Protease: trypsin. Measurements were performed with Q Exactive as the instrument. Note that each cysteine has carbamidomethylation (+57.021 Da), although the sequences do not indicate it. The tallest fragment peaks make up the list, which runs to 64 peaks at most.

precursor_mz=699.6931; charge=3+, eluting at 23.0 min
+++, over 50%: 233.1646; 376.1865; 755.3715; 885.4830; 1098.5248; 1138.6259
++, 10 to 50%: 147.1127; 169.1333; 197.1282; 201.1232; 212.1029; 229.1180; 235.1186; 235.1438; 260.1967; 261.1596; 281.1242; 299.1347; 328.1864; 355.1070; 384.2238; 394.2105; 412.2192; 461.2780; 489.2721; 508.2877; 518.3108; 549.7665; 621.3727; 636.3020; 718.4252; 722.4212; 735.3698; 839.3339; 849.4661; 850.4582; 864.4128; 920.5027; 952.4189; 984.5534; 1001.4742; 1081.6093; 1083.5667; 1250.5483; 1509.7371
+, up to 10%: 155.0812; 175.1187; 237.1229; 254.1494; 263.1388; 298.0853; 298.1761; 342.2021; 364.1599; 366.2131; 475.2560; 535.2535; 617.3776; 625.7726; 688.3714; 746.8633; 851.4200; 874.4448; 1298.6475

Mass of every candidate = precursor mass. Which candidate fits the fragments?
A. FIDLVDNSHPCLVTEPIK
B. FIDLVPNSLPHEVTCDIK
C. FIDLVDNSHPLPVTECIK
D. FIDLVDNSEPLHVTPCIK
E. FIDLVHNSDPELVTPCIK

Candidate B: FIDLVPNSLPHEVTCDIK.

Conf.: almost certain, 99%
Annotated peaks: 233.1646 -> a2 | 1098.5248 -> y9 | 376.1865 -> b3 | 755.3715 -> y13++ | 299.1347 -> int PNS | 261.1596 -> b2 | 260.1967 -> y2 | 281.1242 -> int PNS-H2O | 1509.7371 -> y13 | 328.1864 -> int DLV | 147.1127 -> y1 | 636.3020 -> y5 | 864.4128 -> y7 | 461.2780 -> a4 | 735.3698 -> y6 | 1001.4742 -> y8 | 412.2192 -> int PNSL | 549.7665 -> y9++ | 489.2721 -> b4 | 342.2021 -> int IDL | 364.1599 -> int PHE | 298.1761 -> int SLP | 1298.6475 -> y11 | 746.8633 -> y13-NH3++ | 535.2535 -> y4
Likely co-fragmented peptide: LTTYAMTVPFVR (2+), giving 175.1187 -> y1 | 518.3108 -> y4 | 617.3776 -> y5 | 718.4252 -> y6 | 849.4661 -> y7 | 920.5027 -> y8 | 1083.5667 -> y9